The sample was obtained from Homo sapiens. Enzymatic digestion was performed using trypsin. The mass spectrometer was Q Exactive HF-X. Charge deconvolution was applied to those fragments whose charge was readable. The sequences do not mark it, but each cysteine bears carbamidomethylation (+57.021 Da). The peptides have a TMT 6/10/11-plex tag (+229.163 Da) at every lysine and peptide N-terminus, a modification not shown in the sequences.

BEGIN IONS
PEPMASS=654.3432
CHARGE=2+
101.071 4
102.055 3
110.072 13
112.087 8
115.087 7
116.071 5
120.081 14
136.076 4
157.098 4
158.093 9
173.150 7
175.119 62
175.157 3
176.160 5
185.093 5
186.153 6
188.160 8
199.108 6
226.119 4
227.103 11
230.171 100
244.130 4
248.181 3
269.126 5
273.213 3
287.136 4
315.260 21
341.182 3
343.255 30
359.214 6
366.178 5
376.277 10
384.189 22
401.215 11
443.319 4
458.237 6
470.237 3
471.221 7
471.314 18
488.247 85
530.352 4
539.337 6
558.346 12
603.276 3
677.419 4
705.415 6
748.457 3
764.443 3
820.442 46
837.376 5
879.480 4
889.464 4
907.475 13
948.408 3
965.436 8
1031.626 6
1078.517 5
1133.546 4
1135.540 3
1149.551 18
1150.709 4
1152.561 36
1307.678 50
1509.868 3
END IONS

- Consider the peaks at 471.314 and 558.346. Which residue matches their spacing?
  Delta = 87.032; match: serine (S) (residue mass 87.032).

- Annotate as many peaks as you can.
  y1 +R 175.12 | y3 +PE 401.22 | y4 +S 488.25 | y5 +D 603.28 | y7 +SF 837.38 | y8 +Q 965.44 | b1 +L 343.26 | b2 +Q 471.31 | b3 +S 558.35 | b4 +F 705.42 | b5 +D 820.44 | b6 +S 907.48 | y1-NH3 158.09 | y2-NH3 287.14 | y3-NH3 384.19 | y4-H2O 470.24 | y4-NH3 471.22 | y8-NH3 948.41 | b6-H2O 889.46 | a1 315.26 | a2 443.32 | a3 530.35 | a4 677.42 | a6 879.48 | precursor 1307.68 | internal SP-CO 157.10 | internal SP 185.09 | internal PE-CO 199.11 | internal PE 227.10 | imm. Q 101.07 | imm. E 102.06 | imm. R-NH3 112.09 | imm. F 120.08 | intact tag 230.17

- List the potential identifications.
  LQSFDSPER
Posterior probability: 99%
Competing matches: -

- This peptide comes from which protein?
  RNA-binding protein 6 (RBM6, P78332), residues 1020 to 1028.

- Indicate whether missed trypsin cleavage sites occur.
  There are none.